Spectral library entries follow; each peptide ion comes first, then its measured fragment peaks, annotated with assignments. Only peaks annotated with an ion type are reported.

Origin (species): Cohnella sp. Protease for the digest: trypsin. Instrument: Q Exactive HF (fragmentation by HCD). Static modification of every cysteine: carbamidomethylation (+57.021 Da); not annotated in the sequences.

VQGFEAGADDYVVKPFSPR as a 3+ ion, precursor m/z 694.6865
```
1. [101.072, 14] "imm. Q"
2. [102.056, 23] "imm. E"
3. [120.081, 45] "imm. F"
4. [136.076, 32] "imm. Y"
5. [175.120, 19] "y1"
6. [177.102, 17] "GF-28 internal"
7. [205.098, 19] "GF internal"
8. [211.108, 30] "b2-17"
9. [228.135, 74] "b2"
10. [272.174, 11] "y2"
11. [277.120, 13] "FE internal"
12. [285.156, 25] "b3"
13. [334.142, 14] "GFE internal"
14. [603.327, 100] "y5"
15. [688.358, 17] "y12-18^2+"
16. [725.871, 42] "y13^2+"
17. [731.422, 36] "y6"
18. [761.391, 60] "y14^2+"
19. [825.912, 35] "y15^2+"
20. [830.489, 34] "y7"
21. [899.447, 11] "y16^2+"
22. [927.957, 75] "y17^2+"
23. [929.551, 17] "y8"
24. [983.474, 12] "y18-17^2+"
```
Probability: 99%

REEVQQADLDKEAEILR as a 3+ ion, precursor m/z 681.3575
```
1. [101.072, 37] "imm. Q"
2. [102.056, 35] "imm. E"
3. [175.119, 77] "y1"
4. [244.130, 23] "DK internal"
5. [385.696, 21] "b6^2+"
6. [429.755, 43] "y7^2+"
7. [487.272, 29] "y8^2+"
8. [514.264, 47] "b4"
9. [543.814, 49] "y9^2+"
10. [601.373, 60] "y5"
11. [642.323, 57] "b5"
12. [675.358, 43] "p-18^3+"
13. [675.684, 100] "p-17^3+"
14. [721.351, 32] "b12^2+"
15. [730.415, 100] "y6"
16. [770.379, 38] "b6"
17. [841.423, 23] "b7"
18. [858.502, 32] "y7"
19. [956.445, 93] "b8"
20. [973.535, 47] "y8"
21. [1184.551, 40] "b10"
22. [1201.639, 23] "y10"
```
Probability: 99%

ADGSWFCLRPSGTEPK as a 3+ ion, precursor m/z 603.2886
```
1. [102.056, 19] "imm. E"
2. [120.081, 34] "imm. F"
3. [129.103, 39] "y1-18"
4. [130.087, 17] "y1-17"
5. [147.113, 28] "y1"
6. [159.077, 46] "a2"
7. [159.092, 66] "imm. W"
8. [187.072, 61] "b2"
9. [226.156, 15] "y2-18"
10. [244.094, 19] "b3"
11. [244.166, 100] "y2"
12. [572.793, 28] "y10^2+"
13. [646.329, 97] "y11^2+"
14. [715.369, 16] "y7"
15. [739.368, 62] "y12^2+"
16. [782.883, 16] "y13^2+"
17. [783.388, 17] "y13^2+ iso1"
18. [811.395, 61] "y14^2+"
19. [868.915, 22] "y15^2+"
```
Probability: 99%